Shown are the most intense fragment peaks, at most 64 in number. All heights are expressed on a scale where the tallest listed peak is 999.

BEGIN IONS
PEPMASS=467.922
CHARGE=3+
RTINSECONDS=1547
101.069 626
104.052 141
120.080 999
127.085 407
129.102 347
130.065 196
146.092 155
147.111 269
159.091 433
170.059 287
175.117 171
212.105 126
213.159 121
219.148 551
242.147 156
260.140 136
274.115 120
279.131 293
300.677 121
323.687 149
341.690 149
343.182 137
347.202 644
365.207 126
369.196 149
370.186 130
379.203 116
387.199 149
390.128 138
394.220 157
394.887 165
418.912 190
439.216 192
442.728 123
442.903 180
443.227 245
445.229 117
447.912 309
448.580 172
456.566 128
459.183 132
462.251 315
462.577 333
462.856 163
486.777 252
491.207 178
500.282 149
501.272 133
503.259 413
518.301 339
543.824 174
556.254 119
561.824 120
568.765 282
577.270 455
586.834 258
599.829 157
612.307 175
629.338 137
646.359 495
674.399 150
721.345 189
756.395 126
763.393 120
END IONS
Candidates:
  SWLQIGIVSWGR - 0.35
Precursor neutral mass: 1400.744 Da
Fragment ions: {"imm. W": 159.091, "y1": 175.117, "b2": 274.115, "b3-H2O": 369.196, "y7-NH3(2+)": 379.203, "b3": 387.199, "prec-NH3(3+)": 462.251}

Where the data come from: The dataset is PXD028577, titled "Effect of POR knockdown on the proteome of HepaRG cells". The sample originates from Homo sapiens. Sample conditions: strain: HepaRG; material: differentiated HepaRG cells. The proteins had been digested by trypsin. Recorded on 6550 iFunnel Q-TOF LC/MS.